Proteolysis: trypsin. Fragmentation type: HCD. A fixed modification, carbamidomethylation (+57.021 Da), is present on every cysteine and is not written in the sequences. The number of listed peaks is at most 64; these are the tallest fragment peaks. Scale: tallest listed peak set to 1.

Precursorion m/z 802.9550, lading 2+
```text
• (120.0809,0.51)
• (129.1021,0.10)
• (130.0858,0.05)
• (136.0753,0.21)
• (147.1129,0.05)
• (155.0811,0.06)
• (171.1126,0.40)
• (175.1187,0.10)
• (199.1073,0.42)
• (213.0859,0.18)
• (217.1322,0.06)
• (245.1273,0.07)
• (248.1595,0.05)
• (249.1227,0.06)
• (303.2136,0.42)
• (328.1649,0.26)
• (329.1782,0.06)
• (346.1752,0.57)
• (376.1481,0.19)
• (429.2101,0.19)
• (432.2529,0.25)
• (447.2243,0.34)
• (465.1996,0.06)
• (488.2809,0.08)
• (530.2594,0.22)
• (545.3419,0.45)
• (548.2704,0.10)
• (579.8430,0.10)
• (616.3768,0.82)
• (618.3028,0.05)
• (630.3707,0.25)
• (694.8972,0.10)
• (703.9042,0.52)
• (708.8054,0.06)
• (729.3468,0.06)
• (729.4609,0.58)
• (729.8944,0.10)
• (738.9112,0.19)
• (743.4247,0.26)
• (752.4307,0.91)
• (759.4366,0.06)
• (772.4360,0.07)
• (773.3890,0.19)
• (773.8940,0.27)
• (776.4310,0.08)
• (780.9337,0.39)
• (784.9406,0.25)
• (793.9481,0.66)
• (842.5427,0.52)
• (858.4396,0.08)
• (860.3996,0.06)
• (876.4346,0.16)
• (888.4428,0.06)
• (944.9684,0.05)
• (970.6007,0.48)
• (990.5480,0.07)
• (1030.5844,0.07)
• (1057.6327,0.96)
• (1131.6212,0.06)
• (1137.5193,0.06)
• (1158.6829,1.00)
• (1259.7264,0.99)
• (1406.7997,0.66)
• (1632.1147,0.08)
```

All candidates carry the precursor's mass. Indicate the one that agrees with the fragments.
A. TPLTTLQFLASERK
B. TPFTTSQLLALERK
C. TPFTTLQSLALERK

Candidate B, TPFTTSQLLALERK.

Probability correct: 99%
Peak assignments: [(1158.6829, "y10"), (1259.7264, "y11"), (1057.6327, "y9"), (752.4307, "y13^2"), (616.3768, "y5"), (793.9481, "parent-18^2"), (1406.7997, "y12"), (729.4609, "y6"), (346.1752, "b3"), (842.5427, "y7"), (703.9042, "y12^2"), (120.0809, "F immonium"), (970.6007, "y8"), (545.3419, "y4"), (303.2136, "y2"), (199.1073, "b2"), (171.1126, "a2"), (447.2243, "b4"), (328.1649, "b3-18"), (743.4247, "y13-18^2"), (630.3707, "y11^2"), (432.2529, "y3"), (530.2594, "b5-18"), (429.2101, "b4-18"), (876.4346, "b8"), (694.8972, "y12-18^2"), (579.8430, "y10^2"), (548.2704, "b5"), (729.8944, "b13^2"), (129.1021, "y1-18"), (858.4396, "b8-18"), (245.1273, "internal PF"), (217.1322, "internal PF-28"), (249.1227, "internal FT"), (130.0858, "y1-17"), (147.1129, "y1")]